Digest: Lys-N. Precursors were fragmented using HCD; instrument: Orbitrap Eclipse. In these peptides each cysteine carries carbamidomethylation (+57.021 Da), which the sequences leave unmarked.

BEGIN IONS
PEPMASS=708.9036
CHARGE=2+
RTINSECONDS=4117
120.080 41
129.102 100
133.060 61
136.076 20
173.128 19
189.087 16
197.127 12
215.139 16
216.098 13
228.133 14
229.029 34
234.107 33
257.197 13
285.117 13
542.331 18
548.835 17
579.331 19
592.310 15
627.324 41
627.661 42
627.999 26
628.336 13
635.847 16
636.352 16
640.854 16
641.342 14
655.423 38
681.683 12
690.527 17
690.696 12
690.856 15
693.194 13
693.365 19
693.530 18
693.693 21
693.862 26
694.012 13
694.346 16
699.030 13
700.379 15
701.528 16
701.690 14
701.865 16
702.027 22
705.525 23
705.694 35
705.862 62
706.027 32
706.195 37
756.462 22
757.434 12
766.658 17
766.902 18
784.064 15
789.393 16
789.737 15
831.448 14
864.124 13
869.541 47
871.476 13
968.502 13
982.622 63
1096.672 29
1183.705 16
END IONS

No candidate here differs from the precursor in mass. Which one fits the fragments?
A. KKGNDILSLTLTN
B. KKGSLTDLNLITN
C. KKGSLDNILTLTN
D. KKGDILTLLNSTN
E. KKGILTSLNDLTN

D, i.e. KKGDILTLLNSTN.

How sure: 99%
Peaks accounted for: y1 at 133.06, y2 at 234.11, b2 at 257.20, b5 at 542.33, b6 at 655.42, b7 at 756.46, b8 at 869.54, b9 at 982.62, b10 at 1096.67, b10²⁺ at 548.84, b11 at 1183.71, y2-H2O at 216.10, y12-H2O²⁺ at 635.85, y12-NH3²⁺ at 636.35